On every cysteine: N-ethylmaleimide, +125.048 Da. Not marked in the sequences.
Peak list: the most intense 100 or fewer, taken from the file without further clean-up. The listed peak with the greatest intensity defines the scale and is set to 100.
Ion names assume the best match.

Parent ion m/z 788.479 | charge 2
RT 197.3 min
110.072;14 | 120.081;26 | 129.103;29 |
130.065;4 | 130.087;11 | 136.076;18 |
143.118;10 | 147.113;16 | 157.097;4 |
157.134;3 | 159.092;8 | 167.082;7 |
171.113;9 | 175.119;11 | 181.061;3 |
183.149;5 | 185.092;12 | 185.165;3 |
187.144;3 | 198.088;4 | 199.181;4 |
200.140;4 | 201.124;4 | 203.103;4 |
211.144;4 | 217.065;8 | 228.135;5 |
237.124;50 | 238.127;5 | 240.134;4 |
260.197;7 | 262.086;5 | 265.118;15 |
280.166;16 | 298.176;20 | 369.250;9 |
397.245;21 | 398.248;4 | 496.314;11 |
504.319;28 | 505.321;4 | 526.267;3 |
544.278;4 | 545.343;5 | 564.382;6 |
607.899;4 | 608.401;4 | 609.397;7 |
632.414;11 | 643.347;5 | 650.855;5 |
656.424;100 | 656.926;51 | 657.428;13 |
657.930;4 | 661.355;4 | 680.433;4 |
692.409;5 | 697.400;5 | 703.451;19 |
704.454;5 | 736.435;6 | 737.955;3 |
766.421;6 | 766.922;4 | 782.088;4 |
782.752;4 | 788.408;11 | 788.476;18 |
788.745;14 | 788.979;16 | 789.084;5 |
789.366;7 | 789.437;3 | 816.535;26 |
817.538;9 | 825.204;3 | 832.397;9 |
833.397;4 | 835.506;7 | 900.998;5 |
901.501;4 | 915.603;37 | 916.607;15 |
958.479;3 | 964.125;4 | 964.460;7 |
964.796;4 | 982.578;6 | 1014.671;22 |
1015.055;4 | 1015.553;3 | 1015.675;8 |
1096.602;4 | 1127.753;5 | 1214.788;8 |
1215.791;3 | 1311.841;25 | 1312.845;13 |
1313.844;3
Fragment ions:
ion	m/z
y(1) +K	147.113
y(2) +L	260.197
y(4) +PF	504.319
y(5) +K	632.414
y(6) +A	703.451
y(7) +L	816.535
y(8) +V	915.603
y(9) +V	1014.671
y(10) +L	1127.753
y(10)^2	564.382
y(11) +S	1214.788
y(11)^2	607.899
y(12) +P	1311.841
y(12)^2	656.424
y(13)^2 +Y	737.955
b(2) +TY	265.118
b(6)	661.355
y(1)-H2O	129.103
y(1)-NH3	130.087
b(5)-H2O	544.278
b(6)-H2O	643.347
a(2)	237.124
p^2	788.476
int PS-CO	157.097
int PS-H2O	167.082
int PS	185.092
int AK	200.140
int SL	201.124
int PSL-H2O	280.166
int PSL	298.176
int PSLV	397.245
int PSLVV	496.314
int PSLVVL	609.397
imm. F	120.081
imm. Y	136.076
a(2) 13C	238.127
int PSLV 13C	398.248
y(4) 13C	505.321
y(11)^2 13C	608.401
y(12)^2 13C	656.926
y(12)^2 13C2	657.428
y(12)^2 13C3	657.930
y(6) 13C	704.454
p^2 13C	788.979
y(7) 13C	817.538
y(8) 13C	916.607
y(9) 13C	1015.675
y(11) 13C	1215.791
y(12) 13C	1312.845
y(12) 13C2	1313.844
Candidates, best first:
- TYPSLVVLAKPFLK - 99%
Modifications: none
Molecular formula: C78H126N16O18
Share of listed intensity explained: 73%
Cleavages seen: 12 of 13
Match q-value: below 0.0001
From protein: Relative of woc, isoform C (row, A0A0B4KER0)
Order not shown by the fragments: P11-F12

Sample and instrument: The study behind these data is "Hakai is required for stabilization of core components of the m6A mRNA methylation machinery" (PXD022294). Species: Drosophila melanogaster. The sample: strain: S2R+; material: cells; genotype: control knockdown (lacZ dsRNA). Proteins were proteolysed with trypsin. Instrument = Q Exactive Plus; fragmentation = HCD.